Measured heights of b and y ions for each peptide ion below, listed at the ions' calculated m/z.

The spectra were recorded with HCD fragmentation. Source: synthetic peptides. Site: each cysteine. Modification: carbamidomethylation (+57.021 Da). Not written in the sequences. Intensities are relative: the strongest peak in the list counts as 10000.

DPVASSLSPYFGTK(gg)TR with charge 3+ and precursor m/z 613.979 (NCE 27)
    peak 175.119 300 y1
    peak 213.087 1700 b2
    peak 276.167 900 y2
    peak 310.180 400 y4^2+
    peak 312.155 3000 b3
    peak 338.690 400 y5^2+
    peak 383.193 2300 b4
    peak 412.225 1700 y6^2+
    peak 470.225 1000 b5
    peak 493.756 200 y7^2+
    peak 518.305 1100 y3
    peak 542.283 7002 y8^2+
    peak 557.257 500 b6
    peak 585.799 2400 y9^2+
    peak 619.352 1899 y4
    peak 642.341 600 y10^2+
    peak 670.341 900 b7
    peak 676.374 10000 y5
    peak 685.857 500 y11^2+
    peak 729.373 1200 y12^2+
    peak 757.373 3301 b8
    peak 764.891 1200 y13^2+
    peak 814.426 300 y14^2+
    peak 823.442 7598 y6
    peak 854.425 200 b9
    peak 986.505 1899 y7
    peak 1017.489 1300 b10
    peak 1083.558 5298 y8
    peak 1170.590 1500 y9
    peak 1283.674 100 y10

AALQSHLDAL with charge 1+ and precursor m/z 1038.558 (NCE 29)
    peak 256.166 700 b3
    peak 384.224 800 b4
    peak 471.256 1200 b5
    peak 568.309 5801 y5
    peak 608.315 7100 b6
    peak 655.341 3899 y6
    peak 721.399 8599 b7
    peak 783.400 1000 y7
    peak 836.426 10000 b8
    peak 896.484 1200 y8
    peak 907.463 8501 b9

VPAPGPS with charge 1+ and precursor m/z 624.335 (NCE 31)
    peak 197.128 600 b2
    peak 203.103 2600 y2
    peak 260.124 1200 y3
    peak 268.166 500 b3
    peak 357.177 10000 y4
    peak 422.240 500 b5
    peak 428.214 1300 y5
    peak 525.267 1000 y6

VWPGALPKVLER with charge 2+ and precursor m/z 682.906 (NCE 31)
    peak 175.119 300 y1
    peak 286.155 1000 b2
    peak 371.235 100 y6^2+
    peak 491.806 300 y9^2+
    peak 540.332 10000 y10^2+
    peak 633.372 600 y11^2+
    peak 741.462 2100 y6
    peak 854.546 300 y7
    peak 925.583 100 y8
    peak 982.604 400 y9
    peak 1079.657 3201 y10

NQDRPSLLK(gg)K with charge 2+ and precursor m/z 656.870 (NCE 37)
    peak 147.113 3899 y1
    peak 243.109 1000 b2
    peak 389.251 6299 y2
    peak 478.306 1000 y7^2+
    peak 502.335 900 y3
    peak 514.237 2500 b4
    peak 583.817 400 b9^2+
    peak 599.849 1400 y9^2+
    peak 698.322 1300 b6
    peak 799.504 1100 y6
    peak 811.406 4099 b7
    peak 924.490 10000 b8
    peak 1070.632 1200 y8
    peak 1166.628 2500 b9